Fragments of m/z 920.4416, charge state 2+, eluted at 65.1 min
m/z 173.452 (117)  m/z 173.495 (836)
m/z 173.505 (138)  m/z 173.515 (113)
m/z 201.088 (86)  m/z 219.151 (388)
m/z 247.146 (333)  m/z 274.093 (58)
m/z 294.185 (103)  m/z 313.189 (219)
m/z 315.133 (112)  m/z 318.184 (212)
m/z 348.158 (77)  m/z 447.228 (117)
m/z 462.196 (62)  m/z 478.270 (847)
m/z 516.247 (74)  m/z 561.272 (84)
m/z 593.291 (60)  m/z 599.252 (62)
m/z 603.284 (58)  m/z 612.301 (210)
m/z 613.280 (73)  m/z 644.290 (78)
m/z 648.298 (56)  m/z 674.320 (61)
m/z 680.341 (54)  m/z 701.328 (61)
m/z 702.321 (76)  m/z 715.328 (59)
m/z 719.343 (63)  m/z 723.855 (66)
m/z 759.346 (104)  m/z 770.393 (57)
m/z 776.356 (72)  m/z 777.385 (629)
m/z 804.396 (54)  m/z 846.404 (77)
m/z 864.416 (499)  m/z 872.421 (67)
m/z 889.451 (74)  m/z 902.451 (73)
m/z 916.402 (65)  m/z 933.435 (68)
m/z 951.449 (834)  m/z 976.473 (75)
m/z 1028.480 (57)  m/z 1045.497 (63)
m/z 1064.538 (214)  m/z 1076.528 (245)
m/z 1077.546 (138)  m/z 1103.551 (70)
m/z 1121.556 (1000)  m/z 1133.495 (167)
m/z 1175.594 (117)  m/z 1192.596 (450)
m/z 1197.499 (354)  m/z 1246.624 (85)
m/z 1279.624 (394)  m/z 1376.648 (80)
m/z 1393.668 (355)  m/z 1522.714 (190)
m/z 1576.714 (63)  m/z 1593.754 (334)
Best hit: VFAENSAGLSSPSDPSKF
Match confidence: 99%
Mods: none
Calculated monoisotopic mass: 1838.8687 Da
Error: -0.0 ppm
Matched intensity: 72%
Bond coverage: 13 of 17
Matched peaks:
201.088 → int. AE
219.151 → a2
247.146 → b2
294.185 → y2
313.189 → int. PSK
315.133 → int. AEN
318.184 → b3
348.158 → int. FAE
447.228 → b4
478.270 → y4
561.272 → b5
593.291 → y5
612.301 → int. PSDPSK
648.298 → b6
701.328 → b7-H2O
702.321 → b7-NH3
719.343 → b7
776.356 → b8
777.385 → y7
846.404 → y8-H2O
864.416 → y8
872.421 → b9-NH3
889.451 → b9
933.435 → y9-H2O
951.449 → y9
976.473 → b10
1045.497 → b11-H2O
1064.538 → y10
1103.551 → y11-H2O
1121.556 → y11
1192.596 → y12
1279.624 → y13
1376.648 → y14-NH3
1393.668 → y14
1522.714 → y15
1576.714 → y16-NH3
1593.754 → y16

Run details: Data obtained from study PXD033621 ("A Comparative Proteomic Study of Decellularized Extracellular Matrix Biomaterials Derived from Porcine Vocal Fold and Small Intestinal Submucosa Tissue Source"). Origin (species): Sus scrofa. Experimental condition: material: vocal fold; treatment: decellularized. The enzyme used for digestion was trypsin. Acquired on Orbitrap Fusion.